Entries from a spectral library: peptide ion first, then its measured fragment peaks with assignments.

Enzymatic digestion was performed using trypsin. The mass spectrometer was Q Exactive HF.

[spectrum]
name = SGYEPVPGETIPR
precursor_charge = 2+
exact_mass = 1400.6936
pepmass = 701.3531
m/z          Relative (%) annotation
120.081      20.8
129.066      4.6
129.102      55.8
130.050      5.3
130.065      6.4
130.086      5.6
136.076      100.0        imm(Y)
141.067      4.5
141.102      8.7
147.113      8.3
155.080      5.3
156.076      5.0
157.097      5.0
158.093      4.9          y1-NH3
159.077      6.7
159.091      5.4
166.054      4.5
169.097      13.2
169.133      18.0
170.117      5.2
173.129      5.5
175.119      30.7         y1
181.097      6.0
183.149      7.5
185.092      8.4
187.071      5.4
187.144      4.8
193.097      4.8
197.128      9.3
199.108      9.7
201.123      7.3
212.103      5.9
213.086      5.9
215.139      6.1
216.100      5.5
217.082      4.5
226.119      14.7
226.155      4.9
227.103      8.6
240.134      5.9
244.130      8.6
255.146      4.6          y2-NH3
265.117      4.7
272.171      10.2         y2
284.122      4.8          int(PGE)
293.114      8.2
308.123      11.1         b3
359.156      5.4
385.215      6.6          y7++
437.165      4.7          b4
471.267      4.5
474.269      4.8          y9-H2O++
486.304      5.7          y4
573.332      9.5
672.400      13.4
769.421      50.2         y7
771.466      15.0
886.501      23.2
965.540      54.4         y9
967.543      5.0
1042.593     11.0
1118.500     4.7
1157.605     6.5
1272.636     10.7
Estimated probability: 99%

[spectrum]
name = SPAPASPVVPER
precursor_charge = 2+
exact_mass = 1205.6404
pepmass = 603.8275
m/z          Relative (%) annotation
120.081      17.4
129.102      81.4
130.086      21.3
136.076      47.9
141.102      37.1         int(PA-CO)
147.112      26.2
157.097      51.7         a2
159.077      11.3         int(AS)
169.097      56.9         int(PA)
169.133      12.3         int(PV-CO)
171.112      14.9
175.119      47.9         y1
185.092      82.4         b2
187.144      16.7
197.129      13.6         int(PV)
199.108      29.8         int(PE-CO)
208.898      9.7
222.961      9.6
226.118      15.7
226.154      12.4
227.103      20.0         int(PE)
238.118      35.0         b3-H2O
240.136      12.1         int(APA)
245.112      9.7
256.130      64.7         b3
258.144      10.6
259.090      9.4
260.194      11.7
277.115      11.6
280.473      11.0
284.163      16.1         int(SPV)
323.204      10.1
330.133      11.0
359.174      11.6
384.187      30.6         y3-NH3
401.216      41.8         y3
500.284      14.5         y4
584.960      11.3
599.349      19.3         y5
696.405      92.4         y6
783.439      49.4         y7
787.004      9.6
854.469      32.3         y8
881.425      19.3
951.527      100.0        y9
1010.439     15.5
1022.556     16.0         y10
1167.355     9.5
1246.314     9.3
Estimated probability: 99%